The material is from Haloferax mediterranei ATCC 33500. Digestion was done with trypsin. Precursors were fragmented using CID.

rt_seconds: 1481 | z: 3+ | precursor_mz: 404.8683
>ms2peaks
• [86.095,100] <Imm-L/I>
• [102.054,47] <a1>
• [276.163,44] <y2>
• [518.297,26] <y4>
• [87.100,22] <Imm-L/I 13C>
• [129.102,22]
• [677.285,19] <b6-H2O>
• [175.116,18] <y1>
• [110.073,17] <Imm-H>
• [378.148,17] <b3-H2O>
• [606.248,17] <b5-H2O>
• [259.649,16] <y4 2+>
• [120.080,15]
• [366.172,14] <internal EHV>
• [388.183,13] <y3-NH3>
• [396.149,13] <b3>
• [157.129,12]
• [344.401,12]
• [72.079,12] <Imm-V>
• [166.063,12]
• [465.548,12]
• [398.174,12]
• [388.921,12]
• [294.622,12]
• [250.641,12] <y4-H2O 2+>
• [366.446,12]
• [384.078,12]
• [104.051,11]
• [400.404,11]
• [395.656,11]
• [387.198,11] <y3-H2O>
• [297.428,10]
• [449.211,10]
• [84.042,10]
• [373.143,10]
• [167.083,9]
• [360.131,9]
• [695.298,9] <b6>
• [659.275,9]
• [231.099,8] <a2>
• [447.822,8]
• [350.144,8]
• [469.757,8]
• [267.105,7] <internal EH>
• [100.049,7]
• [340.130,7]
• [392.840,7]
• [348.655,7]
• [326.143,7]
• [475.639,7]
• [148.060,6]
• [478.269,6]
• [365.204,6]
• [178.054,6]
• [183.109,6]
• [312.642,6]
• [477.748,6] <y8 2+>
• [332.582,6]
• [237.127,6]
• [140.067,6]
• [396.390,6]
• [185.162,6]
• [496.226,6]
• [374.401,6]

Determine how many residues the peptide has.
Residue count: 10.

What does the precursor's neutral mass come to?
1211.583 Da, which is the difference m/z − 1.00728 multiplied by 3.

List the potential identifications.
1. EEHVEALETR (secure)

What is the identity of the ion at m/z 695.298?
The m/z 695.298 peak is b6, meaning the first 6 residues (EEHVEA), charge 1+.

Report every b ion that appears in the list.
b3 and b6.

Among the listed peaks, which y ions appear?
y1, y2, y4 and y8.

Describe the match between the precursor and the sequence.
The m/z calculates to 404.8667, so the error is +4.0 ppm.